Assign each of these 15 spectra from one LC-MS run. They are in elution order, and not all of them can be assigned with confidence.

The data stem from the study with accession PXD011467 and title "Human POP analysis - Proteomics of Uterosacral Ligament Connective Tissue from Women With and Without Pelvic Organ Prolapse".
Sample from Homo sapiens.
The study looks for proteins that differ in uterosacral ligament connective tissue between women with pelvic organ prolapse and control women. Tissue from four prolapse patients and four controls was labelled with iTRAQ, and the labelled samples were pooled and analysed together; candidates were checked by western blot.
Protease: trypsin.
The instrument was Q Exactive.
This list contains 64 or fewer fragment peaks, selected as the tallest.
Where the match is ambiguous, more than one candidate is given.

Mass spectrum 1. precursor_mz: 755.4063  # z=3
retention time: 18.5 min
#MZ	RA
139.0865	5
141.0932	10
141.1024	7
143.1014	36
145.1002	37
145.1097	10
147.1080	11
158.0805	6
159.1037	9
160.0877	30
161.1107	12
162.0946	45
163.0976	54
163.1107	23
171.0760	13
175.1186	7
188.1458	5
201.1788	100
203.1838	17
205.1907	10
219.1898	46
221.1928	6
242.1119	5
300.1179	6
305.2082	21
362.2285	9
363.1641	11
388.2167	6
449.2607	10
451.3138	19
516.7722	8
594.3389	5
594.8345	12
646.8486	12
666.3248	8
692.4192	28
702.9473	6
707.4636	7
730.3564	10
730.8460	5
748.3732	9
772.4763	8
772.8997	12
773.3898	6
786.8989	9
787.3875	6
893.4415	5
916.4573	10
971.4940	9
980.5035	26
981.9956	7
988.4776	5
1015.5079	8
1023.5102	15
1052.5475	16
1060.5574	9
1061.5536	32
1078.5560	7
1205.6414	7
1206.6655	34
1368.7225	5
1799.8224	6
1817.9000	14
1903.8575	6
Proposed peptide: [iTRAQ8plex]-GSP[Oxidation]GEAGRP[Oxidation]GEAGLP[Oxidation]GAK[iTRAQ8plex]
Match confidence: 40%
Measured neutral mass: 2263.197 Da
Annotation: 305.2082 [cleaved tag] | 362.2285 [b1+] | 449.2607 [b2+] | 451.3138 [y1+] | 516.7722 [b8++] | 666.3248 [b11++] | 692.4192 [y4+] | 730.3564 [b13++] | 748.3732 [b5+] | 786.8989 [b14++] | 1015.5079 [b8-NH3+]

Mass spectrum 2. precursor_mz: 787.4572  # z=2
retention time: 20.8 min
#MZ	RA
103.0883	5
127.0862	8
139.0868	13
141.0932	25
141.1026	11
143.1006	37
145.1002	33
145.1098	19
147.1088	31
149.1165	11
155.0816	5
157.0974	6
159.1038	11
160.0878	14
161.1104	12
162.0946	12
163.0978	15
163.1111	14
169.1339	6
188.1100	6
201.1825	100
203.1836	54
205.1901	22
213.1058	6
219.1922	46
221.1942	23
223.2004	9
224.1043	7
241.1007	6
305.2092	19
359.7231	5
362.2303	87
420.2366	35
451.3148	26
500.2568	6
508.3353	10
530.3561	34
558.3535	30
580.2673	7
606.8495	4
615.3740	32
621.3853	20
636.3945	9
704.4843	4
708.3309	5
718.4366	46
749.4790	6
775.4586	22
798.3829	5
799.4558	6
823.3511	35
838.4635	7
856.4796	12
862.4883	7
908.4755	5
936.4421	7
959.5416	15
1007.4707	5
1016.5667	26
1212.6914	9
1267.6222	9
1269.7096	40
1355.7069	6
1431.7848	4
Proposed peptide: [iTRAQ8plex]-GPVGPSGPP[Oxidation]GK[iTRAQ8plex]
Match confidence: 75%
Measured neutral mass: 1572.900 Da
Annotation: 305.2092 [cleaved tag] | 362.2303 [b1+] | 451.3148 [y1+] | 508.3353 [y2+] | 530.3561 [a3+] | 558.3535 [b3+] | 606.8495 [y10++] | 615.3740 [b4+] | 621.3853 [y3+] | 718.4366 [y4+] | 775.4586 [y5+] | 799.4558 [b6+] | 838.4635 [b7-H2O+] | 856.4796 [b7+] | 862.4883 [y6+] | 959.5416 [y7+] | 1016.5667 [y8+] | 1212.6914 [y10+]

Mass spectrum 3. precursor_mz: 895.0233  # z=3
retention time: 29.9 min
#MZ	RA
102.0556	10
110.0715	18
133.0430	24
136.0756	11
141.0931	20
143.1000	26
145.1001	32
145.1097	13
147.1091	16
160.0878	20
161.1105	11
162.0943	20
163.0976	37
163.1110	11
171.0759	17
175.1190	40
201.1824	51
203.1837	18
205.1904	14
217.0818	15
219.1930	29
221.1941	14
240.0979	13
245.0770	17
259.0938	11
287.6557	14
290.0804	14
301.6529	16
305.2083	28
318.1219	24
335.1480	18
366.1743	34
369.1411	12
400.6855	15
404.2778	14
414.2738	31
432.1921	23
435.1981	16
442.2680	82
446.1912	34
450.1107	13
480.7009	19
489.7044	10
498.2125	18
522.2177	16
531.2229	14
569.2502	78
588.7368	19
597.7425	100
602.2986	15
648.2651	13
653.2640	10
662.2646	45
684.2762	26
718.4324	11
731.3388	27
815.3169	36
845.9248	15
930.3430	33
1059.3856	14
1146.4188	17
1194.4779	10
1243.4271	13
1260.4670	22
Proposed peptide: [iTRAQ8plex]-HC[Carbamidomethyl]EC[Carbamidomethyl]STDEVNSEDMDAYC[Carbamidomethyl]R via the M+1 peak
Match confidence: 99%
Measured neutral mass: 2682.048 Da (M+1 peak)
Order not fixed by the main ion series: T6-D7
Annotation: 102.0556 [immonium E] | 110.0715 [immonium H] | 133.0430 [immonium C(cam)] | 136.0756 [immonium Y] | 175.1190 [y1+] | 217.0818 [int. TD] | 245.0770 [int. DE] | 290.0804 [int. C[Carbamidomethyl]E] | 301.6529 [b2++] | 318.1219 [y2-NH3+] | 335.1480 [y2+] | 366.1743 [b3++] | 414.2738 [a1+] | 442.2680 [b1+] | 446.1912 [b4++] | 450.1107 [int. C[Carbamidomethyl]EC[Carbamidomethyl]] | 480.7009 [b5-H2O++] | 489.7044 [b5++] | 498.2125 [y3+] | 531.2229 [b6-H2O++] | 569.2502 [y4+] | 588.7368 [b7-H2O++] | 597.7425 [b7++] | 602.2986 [b2+] | 653.2640 [b8-H2O++] | 662.2646 [b8++] | 684.2762 [y5+] | 731.3388 [b3+] | 815.3169 [y6+] | 930.3430 [y7+] | 1059.3856 [y8+] | 1146.4188 [y9+] | 1194.4779 [b7+] | 1243.4271 [y10-NH3+] | 1260.4670 [y10+]

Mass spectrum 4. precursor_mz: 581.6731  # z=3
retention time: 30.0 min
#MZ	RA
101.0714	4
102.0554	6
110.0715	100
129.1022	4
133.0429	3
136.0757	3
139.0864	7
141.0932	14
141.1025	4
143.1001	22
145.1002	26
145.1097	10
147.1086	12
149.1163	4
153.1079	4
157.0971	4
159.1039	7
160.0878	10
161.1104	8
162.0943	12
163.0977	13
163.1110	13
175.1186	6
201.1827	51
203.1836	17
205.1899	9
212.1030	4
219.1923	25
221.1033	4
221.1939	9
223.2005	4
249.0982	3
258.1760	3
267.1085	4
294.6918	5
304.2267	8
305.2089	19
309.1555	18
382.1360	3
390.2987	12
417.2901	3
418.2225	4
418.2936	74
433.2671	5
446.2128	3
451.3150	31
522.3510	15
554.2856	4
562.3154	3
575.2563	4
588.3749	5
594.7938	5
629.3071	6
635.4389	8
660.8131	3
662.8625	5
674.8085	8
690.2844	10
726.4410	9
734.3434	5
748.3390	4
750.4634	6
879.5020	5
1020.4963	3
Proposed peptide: [iTRAQ8plex]-LPPNHEDLAK[iTRAQ8plex] via the M+1 peak
Match confidence: 99%
Measured neutral mass: 1741.997 Da (M+1 peak)
Order not fixed by the main ion series: P2-N4
Annotation: 102.0554 [immonium E] | 110.0715 [immonium H] | 305.2089 [cleaved tag] | 309.1555 [int. PPN] | 382.1360 [int. HED] | 390.2987 [a1+] | 418.2936 [b1+] | 446.2128 [int. PPNH] | 451.3150 [y1+] | 522.3510 [y2+] | 554.2856 [b7++] | 575.2563 [int. PPNHE] | 635.4389 [y3+] | 662.8625 [y9++] | 690.2844 [int. PPNHED] | 726.4410 [b4+] | 750.4634 [y4+] | 879.5020 [y5+]

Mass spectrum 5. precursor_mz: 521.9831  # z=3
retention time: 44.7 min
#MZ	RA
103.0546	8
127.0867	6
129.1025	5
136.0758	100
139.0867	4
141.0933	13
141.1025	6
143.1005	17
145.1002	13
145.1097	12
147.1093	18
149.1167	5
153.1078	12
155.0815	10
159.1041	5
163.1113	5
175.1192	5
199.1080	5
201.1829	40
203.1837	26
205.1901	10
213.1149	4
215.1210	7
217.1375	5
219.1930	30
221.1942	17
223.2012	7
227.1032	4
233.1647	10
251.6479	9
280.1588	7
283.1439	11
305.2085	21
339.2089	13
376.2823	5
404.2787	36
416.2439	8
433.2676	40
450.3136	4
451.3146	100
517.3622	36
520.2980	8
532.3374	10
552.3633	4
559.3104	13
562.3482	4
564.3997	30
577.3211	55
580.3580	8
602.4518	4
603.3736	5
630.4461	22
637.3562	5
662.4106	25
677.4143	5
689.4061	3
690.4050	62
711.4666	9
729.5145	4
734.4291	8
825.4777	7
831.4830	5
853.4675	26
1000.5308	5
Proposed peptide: [iTRAQ8plex]-QSGLYFIK[iTRAQ8plex]
Match confidence: 99%
Measured neutral mass: 1562.927 Da
Order not fixed by the main ion series: none
Annotation: 136.0758 [immonium Y] | 305.2085 [cleaved tag] | 433.2676 [b1+] | 451.3146 [y1+] | 520.2980 [b2+] | 559.3104 [b3-H2O+] | 564.3997 [y2+] | 577.3211 [b3+] | 662.4106 [a4+] | 690.4050 [b4+] | 711.4666 [y3+] | 825.4777 [a5+] | 853.4675 [b5+] | 1000.5308 [b6+]

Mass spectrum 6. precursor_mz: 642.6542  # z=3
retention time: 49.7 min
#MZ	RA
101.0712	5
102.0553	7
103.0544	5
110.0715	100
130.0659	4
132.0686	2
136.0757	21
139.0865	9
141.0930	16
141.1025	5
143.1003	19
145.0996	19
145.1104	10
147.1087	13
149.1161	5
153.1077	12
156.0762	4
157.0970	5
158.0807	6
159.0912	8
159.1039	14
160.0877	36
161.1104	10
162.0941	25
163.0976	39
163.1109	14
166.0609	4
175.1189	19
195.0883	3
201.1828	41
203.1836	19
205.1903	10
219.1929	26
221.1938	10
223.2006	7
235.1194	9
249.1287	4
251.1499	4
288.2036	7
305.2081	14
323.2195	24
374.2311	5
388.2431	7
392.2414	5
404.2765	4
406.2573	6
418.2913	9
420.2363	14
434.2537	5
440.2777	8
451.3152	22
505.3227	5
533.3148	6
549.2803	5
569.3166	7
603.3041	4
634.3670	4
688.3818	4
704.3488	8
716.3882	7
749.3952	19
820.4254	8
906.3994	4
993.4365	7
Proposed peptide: [iTRAQ8plex]-SLEDALSSDTSGHFR
Match confidence: 95%
Measured neutral mass: 1924.941 Da
Order not fixed by the main ion series: S8-D9, S11-F14
Annotation: 102.0553 [immonium E] | 110.0715 [immonium H] | 175.1189 [y1+] | 392.2414 [b1+] | 505.3227 [b2+] | 603.3041 [y5+] | 634.3670 [b3+] | 704.3488 [y6+] | 749.3952 [b4+] | 820.4254 [b5+] | 906.3994 [y8+] | 993.4365 [y9+]

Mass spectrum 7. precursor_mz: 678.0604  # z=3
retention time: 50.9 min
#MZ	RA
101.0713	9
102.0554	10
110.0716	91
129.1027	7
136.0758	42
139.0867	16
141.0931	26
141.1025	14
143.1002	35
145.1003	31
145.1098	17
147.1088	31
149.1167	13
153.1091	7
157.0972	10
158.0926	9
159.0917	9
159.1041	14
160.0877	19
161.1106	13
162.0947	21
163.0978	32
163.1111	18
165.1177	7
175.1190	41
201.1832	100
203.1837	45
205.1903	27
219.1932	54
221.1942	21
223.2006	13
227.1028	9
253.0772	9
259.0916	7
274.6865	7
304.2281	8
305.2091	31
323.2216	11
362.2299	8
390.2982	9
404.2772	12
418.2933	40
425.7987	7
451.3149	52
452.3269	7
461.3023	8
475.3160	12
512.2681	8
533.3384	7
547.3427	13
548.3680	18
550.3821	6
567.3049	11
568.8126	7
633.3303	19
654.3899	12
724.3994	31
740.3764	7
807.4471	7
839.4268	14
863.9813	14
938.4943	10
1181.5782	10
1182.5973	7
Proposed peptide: [iTRAQ8plex]-IK[iTRAQ8plex]NEVDSTLTFR via the M+1 peak
Match confidence: 99%
Measured neutral mass: 2031.159 Da (M+1 peak)
Order not fixed by the main ion series: N3-E4, S7-F11
Annotation: 102.0554 [immonium E] | 158.0926 [y1-NH3+] | 175.1190 [y1+] | 390.2982 [a1+] | 418.2933 [b1+] | 425.7987 [b2++] | 547.3427 [b4++] | 654.3899 [b6++] | 724.3994 [y6+] | 807.4471 [y11++] | 839.4268 [y7+] | 938.4943 [y8+] | 1181.5782 [y10+]

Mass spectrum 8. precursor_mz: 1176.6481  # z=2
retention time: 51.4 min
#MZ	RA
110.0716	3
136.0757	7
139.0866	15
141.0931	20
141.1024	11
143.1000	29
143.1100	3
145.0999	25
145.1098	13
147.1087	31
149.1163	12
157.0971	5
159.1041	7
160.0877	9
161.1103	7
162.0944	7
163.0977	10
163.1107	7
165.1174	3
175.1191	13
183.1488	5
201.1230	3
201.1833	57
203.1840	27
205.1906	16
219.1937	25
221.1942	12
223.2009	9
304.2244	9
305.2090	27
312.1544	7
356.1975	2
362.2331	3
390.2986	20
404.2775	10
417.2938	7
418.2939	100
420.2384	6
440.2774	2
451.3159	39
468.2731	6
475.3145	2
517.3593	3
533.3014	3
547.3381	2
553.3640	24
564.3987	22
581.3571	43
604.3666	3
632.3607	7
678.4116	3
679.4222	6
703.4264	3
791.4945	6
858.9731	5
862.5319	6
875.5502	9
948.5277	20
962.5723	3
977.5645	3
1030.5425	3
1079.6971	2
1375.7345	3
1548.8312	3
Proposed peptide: [iTRAQ8plex]-LYPIAN[Deamidated]GNNQSPVDIK[iTRAQ8plex]
Match confidence: 90%
Measured neutral mass: 2351.282 Da
Order not fixed by the main ion series: G7-Q10, P12-V13
Annotation: 136.0757 [immonium Y] | 305.2090 [cleaved tag] | 312.1544 [int. PVD] | 390.2986 [a1+] | 418.2939 [b1+] | 451.3159 [y1+] | 553.3640 [a2+] | 564.3987 [y2+] | 581.3571 [b2+] | 678.4116 [b3+] | 679.4222 [y3+] | 791.4945 [b4+] | 862.5319 [b5+] | 875.5502 [y5+] | 962.5723 [y6+] | 977.5645 [b6+] | 1375.7345 [y10+]

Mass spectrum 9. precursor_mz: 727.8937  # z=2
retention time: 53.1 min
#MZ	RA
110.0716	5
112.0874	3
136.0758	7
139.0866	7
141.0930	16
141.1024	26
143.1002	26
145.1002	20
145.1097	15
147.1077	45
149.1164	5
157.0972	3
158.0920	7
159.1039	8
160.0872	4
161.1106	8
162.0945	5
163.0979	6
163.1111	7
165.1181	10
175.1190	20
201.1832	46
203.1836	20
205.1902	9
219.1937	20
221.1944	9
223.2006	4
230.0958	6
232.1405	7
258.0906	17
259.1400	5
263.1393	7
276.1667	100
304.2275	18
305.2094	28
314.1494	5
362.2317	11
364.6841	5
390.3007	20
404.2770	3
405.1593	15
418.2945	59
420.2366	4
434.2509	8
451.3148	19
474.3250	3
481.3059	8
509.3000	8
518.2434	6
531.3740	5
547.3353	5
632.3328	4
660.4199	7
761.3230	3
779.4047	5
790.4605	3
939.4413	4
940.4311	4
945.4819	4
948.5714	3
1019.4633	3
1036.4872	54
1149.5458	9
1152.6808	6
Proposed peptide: [iTRAQ8plex]-IPC[Carbamidomethyl]FLAGDTR via the M+1 peak
Match confidence: 99%
Measured neutral mass: 1453.773 Da (M+1 peak)
Order not fixed by the main ion series: L5-D8
Annotation: 112.0874 [immonium R-NH3] | 158.0920 [y1-NH3+] | 175.1190 [y1+] | 259.1400 [y2-NH3+] | 276.1667 [y2+] | 390.3007 [a1+] | 405.1593 [int. PC[Carbamidomethyl]F] | 418.2945 [b1+] | 518.2434 [int. PC[Carbamidomethyl]FL] | 632.3328 [y6+] | 779.4047 [y7+] | 939.4413 [y8+] | 1019.4633 [y9-NH3+] | 1036.4872 [y9+]

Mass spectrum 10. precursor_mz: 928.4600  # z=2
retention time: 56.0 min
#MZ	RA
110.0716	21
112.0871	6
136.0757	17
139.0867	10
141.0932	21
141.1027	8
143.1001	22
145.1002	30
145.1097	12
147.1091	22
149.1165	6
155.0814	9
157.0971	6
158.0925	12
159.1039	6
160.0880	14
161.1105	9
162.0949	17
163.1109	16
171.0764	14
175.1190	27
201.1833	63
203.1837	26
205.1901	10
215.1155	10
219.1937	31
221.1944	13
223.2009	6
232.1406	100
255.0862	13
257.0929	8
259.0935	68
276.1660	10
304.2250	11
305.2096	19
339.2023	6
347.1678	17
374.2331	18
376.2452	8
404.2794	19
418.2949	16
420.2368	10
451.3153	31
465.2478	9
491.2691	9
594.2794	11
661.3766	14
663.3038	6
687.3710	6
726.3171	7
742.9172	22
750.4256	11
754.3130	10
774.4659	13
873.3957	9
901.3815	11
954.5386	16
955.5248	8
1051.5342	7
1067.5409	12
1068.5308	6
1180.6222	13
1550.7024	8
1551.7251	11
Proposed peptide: [iTRAQ8plex]-C[Carbamidomethyl]EC[Carbamidomethyl]FPGLAVGLDGR via the M+1 peak
Match confidence: 99%
Measured neutral mass: 1854.905 Da (M+1 peak)
Order not fixed by the main ion series: P5-L7, A8-L11
Annotation: 112.0871 [immonium R-NH3] | 158.0925 [y1-NH3+] | 175.1190 [y1+] | 215.1155 [y2-NH3+] | 232.1406 [y2+] | 339.2023 [int. PGLA] | 347.1678 [y3+] | 420.2368 [y9-H2O++] | 465.2478 [b1+] | 594.2794 [b2+] | 687.3710 [y7+] | 726.3171 [a3+] | 754.3130 [b3+] | 873.3957 [a4+] | 901.3815 [b4+] | 954.5386 [y10+]

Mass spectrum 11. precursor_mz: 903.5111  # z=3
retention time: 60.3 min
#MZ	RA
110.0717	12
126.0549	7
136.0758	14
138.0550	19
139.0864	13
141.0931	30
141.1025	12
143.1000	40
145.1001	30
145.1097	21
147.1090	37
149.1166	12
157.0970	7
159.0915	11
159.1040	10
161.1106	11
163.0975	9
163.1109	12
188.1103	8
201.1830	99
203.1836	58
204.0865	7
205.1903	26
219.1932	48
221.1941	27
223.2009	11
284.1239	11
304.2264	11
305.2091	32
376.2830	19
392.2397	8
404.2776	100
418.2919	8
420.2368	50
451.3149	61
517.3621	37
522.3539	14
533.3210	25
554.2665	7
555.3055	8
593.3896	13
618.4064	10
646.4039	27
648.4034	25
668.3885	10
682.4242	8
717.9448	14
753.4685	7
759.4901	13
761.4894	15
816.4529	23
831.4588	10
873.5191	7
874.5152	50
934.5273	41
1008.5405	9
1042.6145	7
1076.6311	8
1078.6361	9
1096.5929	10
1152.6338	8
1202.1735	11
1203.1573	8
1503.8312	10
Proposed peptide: [iTRAQ8plex]-VIMIVTDGRPQDSVAEVAAK[iTRAQ8plex] via the M+1 peak
Match confidence: 99%
Measured neutral mass: 2707.511 Da (M+1 peak)
Order not fixed by the main ion series: V5-D7, G8-D12, S13-E16
Annotation: 305.2091 [cleaved tag] | 376.2830 [a1+] | 404.2776 [b1+] | 451.3149 [y1+] | 517.3621 [b2+] | 522.3539 [y2+] | 593.3896 [y3+] | 648.4034 [b3+] | 761.4894 [b4+] | 816.4529 [y13++] | 874.5152 [y6-H2O+] | 1008.5405 [b16++] | 1076.6311 [b7+] | 1078.6361 [y8+] | 1152.6338 [y19++]

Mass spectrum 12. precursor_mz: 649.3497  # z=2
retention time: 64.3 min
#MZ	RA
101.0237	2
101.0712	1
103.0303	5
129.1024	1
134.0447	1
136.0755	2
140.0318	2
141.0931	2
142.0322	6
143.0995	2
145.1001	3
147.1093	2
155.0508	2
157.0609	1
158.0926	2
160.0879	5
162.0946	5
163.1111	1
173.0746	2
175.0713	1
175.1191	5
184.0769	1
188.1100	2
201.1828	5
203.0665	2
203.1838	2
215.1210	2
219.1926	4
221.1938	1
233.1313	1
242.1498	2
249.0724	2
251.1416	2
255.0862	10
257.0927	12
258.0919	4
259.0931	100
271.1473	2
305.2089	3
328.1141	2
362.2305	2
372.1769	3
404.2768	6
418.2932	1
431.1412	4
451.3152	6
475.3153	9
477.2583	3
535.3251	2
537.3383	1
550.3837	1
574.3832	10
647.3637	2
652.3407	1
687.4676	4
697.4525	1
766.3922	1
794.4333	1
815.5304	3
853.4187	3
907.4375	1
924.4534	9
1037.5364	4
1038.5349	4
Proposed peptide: [iTRAQ8plex]-VAVIQFSDD
Match confidence: 85%
Measured neutral mass: 1296.685 Da
Order not fixed by the main ion series: F6-S7
Annotation: 101.0712 [immonium Q] | 134.0447 [y1+] | 249.0724 [y2+] | 305.2089 [cleaved tag] | 404.2768 [b1+] | 475.3153 [b2+] | 574.3832 [b3+] | 687.4676 [b4+] | 815.5304 [b5+]

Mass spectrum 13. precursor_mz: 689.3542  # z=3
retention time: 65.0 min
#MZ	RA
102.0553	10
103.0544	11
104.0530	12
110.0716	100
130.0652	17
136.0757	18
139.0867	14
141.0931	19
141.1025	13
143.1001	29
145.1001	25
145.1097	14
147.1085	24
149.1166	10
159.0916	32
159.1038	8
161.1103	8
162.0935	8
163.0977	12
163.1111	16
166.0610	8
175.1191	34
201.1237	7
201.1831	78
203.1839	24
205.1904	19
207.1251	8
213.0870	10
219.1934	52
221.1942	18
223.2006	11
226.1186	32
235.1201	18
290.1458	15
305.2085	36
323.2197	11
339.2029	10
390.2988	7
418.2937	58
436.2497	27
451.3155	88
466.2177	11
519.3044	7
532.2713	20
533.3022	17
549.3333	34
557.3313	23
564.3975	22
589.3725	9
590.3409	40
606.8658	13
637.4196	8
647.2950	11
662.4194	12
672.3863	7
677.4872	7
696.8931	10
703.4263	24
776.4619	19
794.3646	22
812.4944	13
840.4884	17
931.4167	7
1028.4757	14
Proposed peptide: [iTRAQ8plex]-IMINFNPHFDLEDR via the M+1 peak
Match confidence: 98%
Measured neutral mass: 2065.041 Da (M+1 peak)
Order not fixed by the main ion series: F5-N6, L11-E12
Annotation: 102.0553 [immonium E] | 104.0530 [immonium M] | 110.0716 [immonium H] | 175.1191 [y1+] | 290.1458 [y2+] | 390.2988 [a1+] | 418.2937 [b1+] | 466.2177 [y7++] | 532.2713 [y4+] | 549.3333 [b2+] | 647.2950 [y5+] | 662.4194 [b3+] | 776.4619 [b4+] | 794.3646 [y6+] | 931.4167 [y7+] | 1028.4757 [y8+]

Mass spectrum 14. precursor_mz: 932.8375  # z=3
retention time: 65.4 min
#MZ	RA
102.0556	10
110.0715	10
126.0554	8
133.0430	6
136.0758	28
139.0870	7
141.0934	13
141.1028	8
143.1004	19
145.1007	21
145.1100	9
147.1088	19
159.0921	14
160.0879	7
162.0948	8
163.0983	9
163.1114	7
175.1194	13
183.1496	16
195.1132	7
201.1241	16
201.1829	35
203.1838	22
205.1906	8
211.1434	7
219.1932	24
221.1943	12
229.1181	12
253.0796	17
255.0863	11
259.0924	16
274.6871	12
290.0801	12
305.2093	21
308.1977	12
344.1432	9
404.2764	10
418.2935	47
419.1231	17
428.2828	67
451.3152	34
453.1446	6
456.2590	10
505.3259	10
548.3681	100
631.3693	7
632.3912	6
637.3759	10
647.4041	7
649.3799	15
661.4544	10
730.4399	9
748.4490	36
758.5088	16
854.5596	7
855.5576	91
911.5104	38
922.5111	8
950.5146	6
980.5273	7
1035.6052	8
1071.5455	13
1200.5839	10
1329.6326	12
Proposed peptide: [iTRAQ8plex]-LSGSVYC[Carbamidomethyl]EEVDIDAVPPLPK[iTRAQ8plex]
Match confidence: 99%
Measured neutral mass: 2795.491 Da
Order not fixed by the main ion series: G3-S4, V10-V15
Annotation: 102.0556 [immonium E] | 133.0430 [immonium C(cam)] | 136.0758 [immonium Y] | 183.1496 [int. PL-CO] | 195.1132 [int. PP] | 201.1241 [int. EV-CO] | 211.1434 [int. PL] | 229.1181 [int. EV] | 259.0924 [int. EE] | 274.6871 [y2++] | 290.0801 [int. C[Carbamidomethyl]E] | 305.2093 [cleaved tag] | 308.1977 [int. PPL] | 344.1432 [int. EVD] | 418.2935 [b1+] | 419.1231 [int. C[Carbamidomethyl]EE] | 428.2828 [y5++] | 451.3152 [y1+] | 453.1446 [int. YC[Carbamidomethyl]E] | 505.3259 [b2+] | 548.3681 [y2+] | 631.3693 [b4-H2O+] | 649.3799 [b4+] | 661.4544 [y3+] | 730.4399 [b5-H2O+] | 748.4490 [b5+] | 758.5088 [y4+] | 855.5576 [y5+] | 911.5104 [b6+] | 1071.5455 [b7+] | 1200.5839 [b8+] | 1329.6326 [b9+]

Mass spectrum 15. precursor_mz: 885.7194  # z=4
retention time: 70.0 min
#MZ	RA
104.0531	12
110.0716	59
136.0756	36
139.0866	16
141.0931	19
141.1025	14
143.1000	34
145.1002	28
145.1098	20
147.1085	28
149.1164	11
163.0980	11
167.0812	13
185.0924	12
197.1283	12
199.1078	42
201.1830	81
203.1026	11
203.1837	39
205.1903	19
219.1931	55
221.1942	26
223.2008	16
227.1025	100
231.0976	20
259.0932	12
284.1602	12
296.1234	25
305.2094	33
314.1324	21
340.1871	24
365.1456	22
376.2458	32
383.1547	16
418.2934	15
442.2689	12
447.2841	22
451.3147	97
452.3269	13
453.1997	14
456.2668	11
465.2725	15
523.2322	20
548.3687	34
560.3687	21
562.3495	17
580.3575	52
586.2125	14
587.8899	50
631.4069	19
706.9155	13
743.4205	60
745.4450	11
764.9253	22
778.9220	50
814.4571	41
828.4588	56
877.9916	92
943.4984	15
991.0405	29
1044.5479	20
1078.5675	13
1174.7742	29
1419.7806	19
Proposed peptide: [iTRAQ8plex]-AALAGGTTMIIDHVVPEPESSLTEAYEK[iTRAQ8plex] via the M+2 peak
Match confidence: 99%
Measured neutral mass: 3538.848 Da (M+2 peak)
Order not fixed by the main ion series: T7-M9, I10-D12, P16-E17, P18-L22
Annotation: 104.0531 [immonium M] | 110.0716 [immonium H] | 136.0756 [immonium Y] | 185.0924 [int. TT-H2O] | 197.1283 [int. VP] | 199.1078 [int. PE-CO] | 203.1026 [int. TT] | 227.1025 [int. PE] | 231.0976 [int. TE] | 296.1234 [int. PES-H2O] | 305.2094 [cleaved tag] | 314.1324 [int. PES] | 376.2458 [b1+] | 447.2841 [b2+] | 451.3147 [y1+] | 560.3687 [b3+] | 562.3495 [y2-H2O+] | 580.3575 [y2+] | 631.4069 [b4+] | 743.4205 [y3+] | 745.4450 [b6+] | 778.9220 [b13++] | 814.4571 [y4+] | 828.4588 [b14++] | 877.9916 [b15++] | 943.4984 [y5+] | 991.0405 [b17++] | 1044.5479 [y6+] | 1078.5675 [b9+] | 1419.7806 [b12+]